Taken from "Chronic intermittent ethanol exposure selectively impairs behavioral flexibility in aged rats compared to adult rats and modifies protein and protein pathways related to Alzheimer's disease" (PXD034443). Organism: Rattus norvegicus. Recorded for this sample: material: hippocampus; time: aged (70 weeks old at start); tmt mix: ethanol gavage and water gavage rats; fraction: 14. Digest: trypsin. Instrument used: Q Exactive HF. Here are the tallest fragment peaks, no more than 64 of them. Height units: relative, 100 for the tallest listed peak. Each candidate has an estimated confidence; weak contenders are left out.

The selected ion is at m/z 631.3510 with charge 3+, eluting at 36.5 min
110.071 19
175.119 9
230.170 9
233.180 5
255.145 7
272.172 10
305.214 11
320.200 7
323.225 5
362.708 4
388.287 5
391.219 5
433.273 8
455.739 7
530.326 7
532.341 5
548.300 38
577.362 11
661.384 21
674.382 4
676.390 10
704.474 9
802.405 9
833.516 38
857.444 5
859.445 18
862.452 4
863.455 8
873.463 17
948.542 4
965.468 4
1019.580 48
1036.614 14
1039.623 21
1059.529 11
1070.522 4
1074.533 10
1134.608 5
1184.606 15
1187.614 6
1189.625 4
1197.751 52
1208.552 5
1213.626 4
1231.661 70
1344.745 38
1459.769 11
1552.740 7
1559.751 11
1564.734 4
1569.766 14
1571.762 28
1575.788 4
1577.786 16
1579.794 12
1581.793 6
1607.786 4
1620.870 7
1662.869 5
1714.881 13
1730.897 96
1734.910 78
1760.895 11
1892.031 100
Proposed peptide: [TMTpro]-QDLPN[Deamidated]ADEK[TMTpro]PR, 0.99
Modified residues: a TMTpro tag on the N-terminus, deamidation on N5 and a TMTpro tag on K9
Precursor mass error: +0.8 ppm
Bonds covered: 10 of 10
Peak identities: 175.119 y1, 255.145 y2-17, 272.172 y2, 305.214 whole tag, 433.273 b1, 548.300 b2, 661.384 b3, 704.474 y3, 833.516 y4, 873.463 b5, 948.542 y5, 1019.580 y6, 1059.529 b7, 1134.608 y7, 1231.661 y8, 1344.745 y9, 1459.769 y10, 1620.870 b9, 1892.031 precursor